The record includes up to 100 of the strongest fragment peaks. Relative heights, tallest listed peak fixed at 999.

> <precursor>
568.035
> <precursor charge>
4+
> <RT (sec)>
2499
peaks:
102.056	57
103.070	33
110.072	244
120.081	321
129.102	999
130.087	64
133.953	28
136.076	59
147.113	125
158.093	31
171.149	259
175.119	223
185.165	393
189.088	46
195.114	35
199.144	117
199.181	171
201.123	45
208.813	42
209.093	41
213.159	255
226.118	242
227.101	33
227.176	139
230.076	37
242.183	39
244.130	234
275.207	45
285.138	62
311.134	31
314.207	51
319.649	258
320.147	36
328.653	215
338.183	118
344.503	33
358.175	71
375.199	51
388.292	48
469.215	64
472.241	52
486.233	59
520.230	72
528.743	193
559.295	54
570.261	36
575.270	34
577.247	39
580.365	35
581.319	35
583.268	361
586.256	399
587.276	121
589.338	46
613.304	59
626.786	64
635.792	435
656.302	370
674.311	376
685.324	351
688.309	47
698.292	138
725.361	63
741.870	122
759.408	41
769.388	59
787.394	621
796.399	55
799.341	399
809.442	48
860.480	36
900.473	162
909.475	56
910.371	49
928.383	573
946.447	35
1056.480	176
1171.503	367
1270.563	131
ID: KGGDQTSLLVVDKETDNMYR (high)
Intensity explained: 72% | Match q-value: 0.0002 | Precursor neutral mass: 2268.111 Da | Residues whose order the peaks leave open: K1-D4, N17-M18
Annotation: {"Imm-E": 102.056, "Imm-Y": 136.076, "y1-NH3": 158.093, "VV-CO internal": 171.149, "y1": 175.119, "LV-CO internal": 185.165, "TS internal": 189.088, "VV internal": 199.144, "LL-CO internal": 199.181, "SL internal": 201.123, "LV internal": 213.159, "b3-NH3": 226.118, "LL internal": 227.176, "DN internal": 230.076, "DK internal": 244.130, "b6-H2O++": 285.138, "SLL internal": 314.207, "b7-H2O++": 328.653, "y2": 338.183, "b4": 358.175, "VDKE internal": 472.241, "b5": 486.233, "y8-NH3++": 520.230, "y8++": 528.743, "y9-H2O++": 577.247, "y4": 583.268, "y9++": 586.256, "b6": 587.276, "y10-H2O++": 626.786, "y10++": 635.792, "b7-H2O": 656.302, "b7": 674.311, "y11++": 685.324, "y5": 698.292, "y12++": 741.870, "b8-H2O": 769.388, "b8": 787.394, "y6": 799.341, "b9": 900.473, "y7-H2O": 910.371, "y7": 928.383, "y8": 1056.480, "y9": 1171.503, "y10": 1270.563}

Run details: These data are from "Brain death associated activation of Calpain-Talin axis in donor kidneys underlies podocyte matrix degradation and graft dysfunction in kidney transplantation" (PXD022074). In terms of species, the sample is from Homo sapiens. The sample: run type: fraction series; material: kidney cortex biopsy, pooled; fraction: gel slice 11. Digestion of the proteins employed trypsin. The mass spectrometer was Q Exactive HF.